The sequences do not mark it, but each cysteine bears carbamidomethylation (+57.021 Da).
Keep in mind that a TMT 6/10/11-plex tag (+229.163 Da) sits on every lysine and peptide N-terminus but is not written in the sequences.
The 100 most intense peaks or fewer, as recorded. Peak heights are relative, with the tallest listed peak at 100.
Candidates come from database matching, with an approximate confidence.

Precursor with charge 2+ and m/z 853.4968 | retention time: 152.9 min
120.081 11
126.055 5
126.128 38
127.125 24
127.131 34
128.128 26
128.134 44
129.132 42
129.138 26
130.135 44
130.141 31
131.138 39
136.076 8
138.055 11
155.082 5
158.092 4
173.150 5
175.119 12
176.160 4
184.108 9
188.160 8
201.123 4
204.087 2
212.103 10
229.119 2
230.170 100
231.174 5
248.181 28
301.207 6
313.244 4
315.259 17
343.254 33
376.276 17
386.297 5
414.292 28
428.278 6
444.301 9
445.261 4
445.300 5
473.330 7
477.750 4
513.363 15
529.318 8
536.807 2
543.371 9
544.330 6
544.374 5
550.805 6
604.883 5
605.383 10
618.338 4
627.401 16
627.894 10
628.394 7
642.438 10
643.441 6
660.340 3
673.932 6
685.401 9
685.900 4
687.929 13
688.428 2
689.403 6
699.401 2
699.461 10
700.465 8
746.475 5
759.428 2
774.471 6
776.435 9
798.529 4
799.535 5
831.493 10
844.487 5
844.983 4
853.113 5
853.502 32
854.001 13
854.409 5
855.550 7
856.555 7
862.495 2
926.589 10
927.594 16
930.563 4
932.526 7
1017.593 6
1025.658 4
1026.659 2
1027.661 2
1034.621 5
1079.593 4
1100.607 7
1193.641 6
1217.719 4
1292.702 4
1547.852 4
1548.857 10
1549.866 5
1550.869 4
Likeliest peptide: LAVNFGVSKPSE
How sure: 99%
Could also be: none close
Modifications: only the fixed ones | Monoisotopic mass: 1704.9816 Da | Precursor mass error: -1.5 ppm | Intensity explained: 63% | Bond coverage: 9 of 11 | Source protein: 5'-3' exoribonuclease 1 (XRN1, Q8IZH2) | Species: Homo sapiens | Measured neutral mass: 1704.979 Da | Stretches of unproven order: P10-E12
Labelled peaks: 120.081 immonium F; 126.128 reporter; 127.125 reporter; 127.131 reporter; 128.128 reporter; 128.134 reporter; 129.132 reporter; 129.138 reporter; 130.135 reporter; 130.141 reporter; 131.138 reporter; 230.170 cleaved tag; 231.174 cleaved tag M+1; 315.259 a1; 343.254 b1; 386.297 a2; 414.292 b2; 513.363 b3; 627.401 b4; 687.929 b9++; 688.428 b9++ M+1; 689.403 y4; 746.475 a5; 774.471 b5; 776.435 y5; 831.493 b6; 844.487 precursor-H2O++; 844.983 precursor-H2O++ M+1; 853.502 precursor++; 854.001 precursor++ M+1; 930.563 b7; 932.526 y7; 1017.593 b8; 1079.593 y8; 1193.641 y9; 1292.702 y10

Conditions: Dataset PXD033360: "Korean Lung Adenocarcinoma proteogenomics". Sample origin: Homo sapiens. The digesting enzyme was trypsin. Mass spectrometer Q Exactive, fragmentation HCD.